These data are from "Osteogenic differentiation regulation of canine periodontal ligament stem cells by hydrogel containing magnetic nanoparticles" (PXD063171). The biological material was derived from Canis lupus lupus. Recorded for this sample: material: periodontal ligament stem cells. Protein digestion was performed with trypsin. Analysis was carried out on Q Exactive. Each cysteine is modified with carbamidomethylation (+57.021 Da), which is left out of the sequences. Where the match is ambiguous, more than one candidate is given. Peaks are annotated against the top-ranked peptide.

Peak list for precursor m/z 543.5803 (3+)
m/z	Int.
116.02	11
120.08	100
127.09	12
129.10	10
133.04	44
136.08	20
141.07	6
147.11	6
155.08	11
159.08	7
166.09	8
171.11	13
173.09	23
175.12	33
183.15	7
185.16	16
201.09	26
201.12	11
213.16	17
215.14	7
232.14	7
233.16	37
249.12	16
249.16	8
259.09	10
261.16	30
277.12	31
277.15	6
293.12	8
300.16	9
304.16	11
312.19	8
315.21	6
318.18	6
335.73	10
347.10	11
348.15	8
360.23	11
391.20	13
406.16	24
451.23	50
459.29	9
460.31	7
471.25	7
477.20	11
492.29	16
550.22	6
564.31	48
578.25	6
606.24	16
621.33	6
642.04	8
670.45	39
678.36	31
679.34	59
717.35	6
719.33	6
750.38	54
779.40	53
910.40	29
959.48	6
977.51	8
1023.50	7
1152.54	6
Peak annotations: y1 +R (175.12), y2 +E (304.16), y3 +F (451.23), y4 +L (564.31), y5 +D (679.34), y6 +A (750.38), y7 +C (910.40), y8 +L (1023.50), y9 +E (1152.54), b2 +AE (201.09), b3 +F (348.15), b4 +E (477.20), b5 +E (606.24), b6 +L (719.33), a2 (173.09), a5 (578.25), internal EF-CO (249.12), internal EE (259.09), internal EF (277.12), internal ADL (300.16), internal CAD (347.10), internal EFE (406.16), Imm-F (120.08), Imm-C(cam) (133.04)
Ranking:
1. AEFEELCADLFER (0.99)
Mods: only the fixed ones | Elemental formula: C71H105N17O25S | Calculated mass: 1627.7188 Da | Precursor mass error: +0.2 ppm | Intensity explained: 55% | Observed mass: 1627.719 Da
Likely co-fragmented peptide: LFIYNPTTGEFLGR, charge 3, m/z 543.29; its peaks: y2 (232.14), b2 (261.16), y4 (492.29), y5 (621.33), y6 (678.36), y7 (779.40), y9 (977.51)